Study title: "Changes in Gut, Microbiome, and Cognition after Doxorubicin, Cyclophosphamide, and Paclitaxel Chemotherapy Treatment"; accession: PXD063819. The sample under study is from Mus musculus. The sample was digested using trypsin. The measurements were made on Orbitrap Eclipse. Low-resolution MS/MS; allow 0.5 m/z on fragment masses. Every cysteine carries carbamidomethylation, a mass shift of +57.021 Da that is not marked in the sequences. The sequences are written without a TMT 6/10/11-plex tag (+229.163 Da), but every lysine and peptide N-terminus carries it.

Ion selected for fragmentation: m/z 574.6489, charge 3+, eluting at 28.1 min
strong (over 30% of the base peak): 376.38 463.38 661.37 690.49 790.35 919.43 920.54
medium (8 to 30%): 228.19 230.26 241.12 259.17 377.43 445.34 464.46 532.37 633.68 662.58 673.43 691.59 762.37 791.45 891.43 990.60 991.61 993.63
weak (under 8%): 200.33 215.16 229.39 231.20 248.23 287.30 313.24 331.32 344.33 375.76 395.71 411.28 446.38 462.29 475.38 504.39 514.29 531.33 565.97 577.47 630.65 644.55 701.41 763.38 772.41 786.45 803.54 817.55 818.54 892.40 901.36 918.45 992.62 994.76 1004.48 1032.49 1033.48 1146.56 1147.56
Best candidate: GGTSEEEINLSK, very high
Modifications: only the fixed ones
Chemical formula: C67[13C]8H126N16[15N]2O27
Calculated monoisotopic mass: 1720.9249 Da
Intensity explained: 72%
Cleavages seen: 11 of 11
Source protein: Carboxylesterase 1E (Ces1e, Q64176)
Ion assignments: a1 = 259.17, b1 = 287.30, b2 = 344.33, y1 = 376.38, y1 isotope = 377.43, b6++ = 395.71, b3 = 445.34, y2 = 463.38, y2 isotope = 464.46, a4 = 504.39, b4-H2O = 514.29, y7++ = 531.33, b4 = 532.37, b5 = 661.37, y4-NH3 = 673.43, y4 = 690.49, y4 isotope = 691.59, b6-H2O = 772.41, b6 = 790.35, b6 isotope = 791.45, y5 = 803.54, a7 = 891.43, b7 = 919.43, b7 isotope = 920.54, b8 = 1032.49, b8 isotope = 1033.48, b9 = 1146.56, b9 isotope = 1147.56